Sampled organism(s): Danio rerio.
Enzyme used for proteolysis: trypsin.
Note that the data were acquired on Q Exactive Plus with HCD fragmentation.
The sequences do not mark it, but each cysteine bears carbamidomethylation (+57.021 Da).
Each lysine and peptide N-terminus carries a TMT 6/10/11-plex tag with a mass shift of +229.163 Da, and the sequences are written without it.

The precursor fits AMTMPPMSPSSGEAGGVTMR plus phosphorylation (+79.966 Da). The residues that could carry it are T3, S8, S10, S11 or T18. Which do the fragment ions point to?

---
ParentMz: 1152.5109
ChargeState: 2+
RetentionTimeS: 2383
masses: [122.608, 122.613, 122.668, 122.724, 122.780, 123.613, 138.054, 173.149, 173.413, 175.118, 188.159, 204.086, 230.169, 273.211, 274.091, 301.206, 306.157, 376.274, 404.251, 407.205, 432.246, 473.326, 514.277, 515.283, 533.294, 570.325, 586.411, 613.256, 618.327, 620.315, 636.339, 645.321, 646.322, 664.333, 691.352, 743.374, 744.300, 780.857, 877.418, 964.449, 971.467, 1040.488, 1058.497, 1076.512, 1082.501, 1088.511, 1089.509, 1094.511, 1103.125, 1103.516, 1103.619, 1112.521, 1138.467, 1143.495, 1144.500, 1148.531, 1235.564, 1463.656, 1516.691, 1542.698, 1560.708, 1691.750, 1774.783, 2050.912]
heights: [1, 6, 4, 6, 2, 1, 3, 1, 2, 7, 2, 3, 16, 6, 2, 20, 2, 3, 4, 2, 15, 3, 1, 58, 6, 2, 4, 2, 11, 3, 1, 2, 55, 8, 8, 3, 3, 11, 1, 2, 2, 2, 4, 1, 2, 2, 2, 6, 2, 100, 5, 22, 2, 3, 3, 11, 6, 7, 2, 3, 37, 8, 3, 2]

y16^2+ at 780.857, y16 at 1560.708 and y17 at 1691.750: consistent with T3, not with S8. Ion evidence (y16^2+ at 780.857, y12 at 1148.531 and y16 at 1560.708) fits T3, not S10. Ion evidence (y16^2+ at 780.857, y12 at 1148.531 and y16 at 1560.708) fits T3, not S11. site: T3 | peptide: AMT(ph)MPPMSPSSGEAGGVTMR.

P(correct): 99%
Ion assignments: p-H3PO4^2+ = 1103.516, b3-H3PO4 = 515.283, b4-H3PO4 = 646.322, y16 = 1560.708, b1 = 301.206, intact tag = 230.169, b2 = 432.246, y16^2+ = 780.857, y12 = 1148.531, y17 = 1691.750, y7 = 691.352, y15 = 1463.656, y1 = 175.118, a1 = 273.211, y13 = 1235.564, a2 = 404.251, b8-H3PO4 = 1058.497, y16-H2O = 1542.698, y18-H3PO4 = 1774.783, y6 = 620.315, p-H2O^2+ = 1143.495, b5-H3PO4 = 743.374, b4 = 744.300, b7-H3PO4 = 971.467, y3 = 407.205, y10 = 964.449, b3 = 613.256, y2 = 306.157, b8-H2O = 1138.467, y9 = 877.418